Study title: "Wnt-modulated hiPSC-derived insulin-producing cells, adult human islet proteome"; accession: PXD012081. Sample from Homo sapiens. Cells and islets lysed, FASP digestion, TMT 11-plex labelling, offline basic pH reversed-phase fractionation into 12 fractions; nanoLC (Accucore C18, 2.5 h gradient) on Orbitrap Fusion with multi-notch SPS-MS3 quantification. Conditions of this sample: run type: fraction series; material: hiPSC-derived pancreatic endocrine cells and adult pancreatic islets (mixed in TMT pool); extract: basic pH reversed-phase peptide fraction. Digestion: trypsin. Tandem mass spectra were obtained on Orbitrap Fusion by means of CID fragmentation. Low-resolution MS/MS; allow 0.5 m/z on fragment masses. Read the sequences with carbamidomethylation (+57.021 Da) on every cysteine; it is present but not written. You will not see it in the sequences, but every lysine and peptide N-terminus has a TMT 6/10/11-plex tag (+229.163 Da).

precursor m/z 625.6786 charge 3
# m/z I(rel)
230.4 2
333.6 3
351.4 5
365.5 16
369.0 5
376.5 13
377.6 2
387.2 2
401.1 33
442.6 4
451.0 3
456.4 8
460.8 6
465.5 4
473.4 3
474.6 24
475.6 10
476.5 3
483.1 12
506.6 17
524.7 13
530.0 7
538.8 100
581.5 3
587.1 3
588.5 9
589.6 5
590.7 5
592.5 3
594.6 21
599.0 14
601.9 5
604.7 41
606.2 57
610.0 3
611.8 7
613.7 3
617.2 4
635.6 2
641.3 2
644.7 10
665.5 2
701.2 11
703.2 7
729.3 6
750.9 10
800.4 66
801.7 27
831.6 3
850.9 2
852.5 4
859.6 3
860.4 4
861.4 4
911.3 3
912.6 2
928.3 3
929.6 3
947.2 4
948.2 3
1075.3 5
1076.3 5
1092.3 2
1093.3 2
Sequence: M[Oxidation]ASGHAFQPDLVK 99%
Modified residues: oxidation on M1
Backbone bonds with an ion: 6 of 12
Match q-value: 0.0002
Organism: Homo sapiens
Observed mass: 1874.014 Da
Residues the ladder does not order: M1-G4, A6-F7, Q8-D10
Labelled peaks:
mz,ion
365.5,b(5)++
376.5,y(1)
377.6,y(1) 13C
401.1,b(6)++ or y(5)++
474.6,b(7)++
588.5,y(3)
592.5,b(4)
644.7,b(10)++
701.2,b(11)++
729.3,b(5)
800.4,y(5) or b(6)